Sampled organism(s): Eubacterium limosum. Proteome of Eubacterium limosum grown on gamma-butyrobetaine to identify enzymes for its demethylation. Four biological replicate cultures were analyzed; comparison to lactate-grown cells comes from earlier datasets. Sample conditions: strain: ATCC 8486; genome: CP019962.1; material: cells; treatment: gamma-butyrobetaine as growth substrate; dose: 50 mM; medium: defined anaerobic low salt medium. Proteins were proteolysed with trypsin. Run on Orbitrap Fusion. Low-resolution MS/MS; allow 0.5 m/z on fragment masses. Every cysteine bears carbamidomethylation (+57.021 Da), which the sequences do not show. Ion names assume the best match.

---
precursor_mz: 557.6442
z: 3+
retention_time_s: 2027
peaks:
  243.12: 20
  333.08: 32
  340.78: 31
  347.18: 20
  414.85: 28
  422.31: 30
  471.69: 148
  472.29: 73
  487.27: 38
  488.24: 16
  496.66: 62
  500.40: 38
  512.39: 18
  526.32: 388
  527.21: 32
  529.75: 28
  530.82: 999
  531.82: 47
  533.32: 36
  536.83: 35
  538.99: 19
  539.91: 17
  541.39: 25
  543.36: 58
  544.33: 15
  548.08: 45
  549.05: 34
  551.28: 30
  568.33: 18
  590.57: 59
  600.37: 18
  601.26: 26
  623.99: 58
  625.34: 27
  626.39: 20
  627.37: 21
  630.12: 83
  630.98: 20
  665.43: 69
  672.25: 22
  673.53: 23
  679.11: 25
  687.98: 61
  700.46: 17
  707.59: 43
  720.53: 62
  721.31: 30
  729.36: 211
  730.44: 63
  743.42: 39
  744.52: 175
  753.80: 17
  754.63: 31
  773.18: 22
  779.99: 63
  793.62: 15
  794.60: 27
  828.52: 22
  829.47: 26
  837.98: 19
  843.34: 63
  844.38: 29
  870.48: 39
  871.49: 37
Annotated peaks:
m/z 347.18: y3 +SIK
m/z 672.25: y6 +EPV
m/z 729.36: y7 +G
m/z 828.52: y8 +V
m/z 414.85: y8++
m/z 665.43: y13++
m/z 743.42: y15++ +GV
m/z 843.34: b9
m/z 526.32: y5-NH3
m/z 527.21: y5-NH3 isotope
m/z 730.44: y7 isotope
m/z 844.38: b9 isotope
Best candidate: NAGVLLSGMVGEPVSIK [0.99]
Calculated mass: 1669.9073 Da | Explained intensity: 25% | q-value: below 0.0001